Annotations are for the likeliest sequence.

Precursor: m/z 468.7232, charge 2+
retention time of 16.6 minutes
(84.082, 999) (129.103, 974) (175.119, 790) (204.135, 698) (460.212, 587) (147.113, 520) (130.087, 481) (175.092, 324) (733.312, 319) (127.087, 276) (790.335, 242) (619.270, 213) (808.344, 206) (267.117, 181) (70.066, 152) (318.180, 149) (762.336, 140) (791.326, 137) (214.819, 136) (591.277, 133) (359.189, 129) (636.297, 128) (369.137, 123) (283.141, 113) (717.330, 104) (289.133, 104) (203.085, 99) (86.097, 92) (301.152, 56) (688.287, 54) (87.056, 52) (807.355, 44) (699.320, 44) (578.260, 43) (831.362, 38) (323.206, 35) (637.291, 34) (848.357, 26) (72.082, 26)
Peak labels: 84.082 [imm. K-NH3]; 87.056 [imm. N]; 129.103 [y1-H2O]; 130.087 [y1-NH3]; 147.113 [y1]; 175.092 [a2]; 203.085 [b2]; 204.135 [y2]; 301.152 [y3-NH3]; 318.180 [y3]; 359.189 [b3]; 460.212 [prec-NH3^2+]; 578.260 [y5]; 591.277 [a5]; 619.270 [b5]; 717.330 [y6-NH3]; 733.312 [b6]; 762.336 [a7]; 790.335 [b7]
Shortlist:
- AMREMNGK [firm, 99%]
Calculated mass: 935.4317 Da
Share of listed intensity explained: 70%
Bonds covered: 5 of 7
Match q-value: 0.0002
Organism: Mus musculus
Residues the ladder does not order: A1-M2, E4-M5

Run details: This sample is of Mus musculus origin. Recorded for this sample: material: nuclear extract; extract: GFP-trap immunoprecipitate. Proteins were digested with trypsin. Spectra were recorded on Q Exactive HF-X using HCD fragmentation.